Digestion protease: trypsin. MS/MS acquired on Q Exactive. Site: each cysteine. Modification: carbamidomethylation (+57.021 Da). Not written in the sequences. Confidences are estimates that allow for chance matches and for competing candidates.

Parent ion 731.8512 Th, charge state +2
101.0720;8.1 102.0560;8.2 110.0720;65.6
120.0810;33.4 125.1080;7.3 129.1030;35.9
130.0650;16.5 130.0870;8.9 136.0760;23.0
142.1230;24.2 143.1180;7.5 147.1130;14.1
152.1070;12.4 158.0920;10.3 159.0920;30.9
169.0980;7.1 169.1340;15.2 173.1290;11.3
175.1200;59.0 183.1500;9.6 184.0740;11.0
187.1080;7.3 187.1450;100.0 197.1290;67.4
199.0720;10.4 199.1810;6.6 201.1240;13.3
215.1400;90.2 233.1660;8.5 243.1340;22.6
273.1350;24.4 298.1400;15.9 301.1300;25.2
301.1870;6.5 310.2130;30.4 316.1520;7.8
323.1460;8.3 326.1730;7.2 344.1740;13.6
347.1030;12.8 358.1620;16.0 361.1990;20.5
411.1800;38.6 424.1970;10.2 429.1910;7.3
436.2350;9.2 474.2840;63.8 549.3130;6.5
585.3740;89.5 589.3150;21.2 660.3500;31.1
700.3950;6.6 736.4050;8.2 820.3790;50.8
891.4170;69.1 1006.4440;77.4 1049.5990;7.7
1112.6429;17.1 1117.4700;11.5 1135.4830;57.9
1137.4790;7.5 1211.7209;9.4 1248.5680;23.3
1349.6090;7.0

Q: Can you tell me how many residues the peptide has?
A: 12 residues long.

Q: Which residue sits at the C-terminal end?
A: Arginine, i.e. R.

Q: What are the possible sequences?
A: LTLEDACADLWR
How sure: secure, 99%

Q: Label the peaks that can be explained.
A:
102.0560 → imm E
158.0920 → y1-17
159.0920 → imm W
175.1200 → y1
187.1450 → a2
197.1290 → b2-18
215.1400 → b2
243.1340 → internal-LE
310.2130 → b3-18
344.1740 → y2-17
347.1030 → internal-DAC
358.1620 → internal-LED
361.1990 → y2
474.2840 → y3
589.3150 → y4
660.3500 → y5
820.3790 → y6
891.4170 → y7
1006.4440 → y8
1117.4700 → y9-18
1135.4830 → y9
1248.5680 → y10
1349.6090 → y11

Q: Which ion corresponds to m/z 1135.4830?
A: The signal at m/z 1135.4830 corresponds to y9, namely the last 9 residues (EDACADLWR), charge 1+.

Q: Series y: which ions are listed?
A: y1, y2, y3, y4, y5, y6, y7, y8, y9, y10 and y11.